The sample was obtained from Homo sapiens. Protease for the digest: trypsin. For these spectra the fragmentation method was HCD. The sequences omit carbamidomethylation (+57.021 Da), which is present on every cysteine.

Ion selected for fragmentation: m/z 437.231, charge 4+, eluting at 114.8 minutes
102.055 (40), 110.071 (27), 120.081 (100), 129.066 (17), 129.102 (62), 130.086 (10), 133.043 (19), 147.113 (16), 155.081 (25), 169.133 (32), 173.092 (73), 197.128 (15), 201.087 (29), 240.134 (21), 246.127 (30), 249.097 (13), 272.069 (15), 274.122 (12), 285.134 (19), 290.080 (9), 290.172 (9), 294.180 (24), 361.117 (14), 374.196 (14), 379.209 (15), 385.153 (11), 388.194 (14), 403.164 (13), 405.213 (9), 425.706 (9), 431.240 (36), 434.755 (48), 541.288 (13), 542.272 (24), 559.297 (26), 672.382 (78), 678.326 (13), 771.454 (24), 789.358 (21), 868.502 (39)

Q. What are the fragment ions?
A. y1 at 147.113 | y2 at 294.180 | y3 at 431.240 | y4 at 559.297 | y5 at 672.382 | y6 at 771.454 | y7 at 868.502 | y7++ at 434.755 | y7+++ at 290.172 | b2 at 201.087 | b3 at 361.117 | y1-H2O at 129.102 | y1-NH3 at 130.086 | y4-H2O at 541.288 | y4-NH3 at 542.272 | a2 at 173.092 | PV-CO internal at 169.133 | PV internal at 197.128 | CL-CO internal at 246.127 | EC-H2O internal at 272.069 | CL internal at 274.122 | HF internal at 285.134 | EC internal at 290.080 | IQH internal at 379.209 | ECL-H2O internal at 385.153 | ECL internal at 403.164 | EKF internal at 405.213 | imm(E) at 102.055 | imm(H) at 110.071 | imm(F) at 120.081 | imm(C(cam)) at 133.043

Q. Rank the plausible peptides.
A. AECLEKFPVIQHFK 0.99

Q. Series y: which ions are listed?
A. y1, y2, y3, y4, y5, y6 and y7.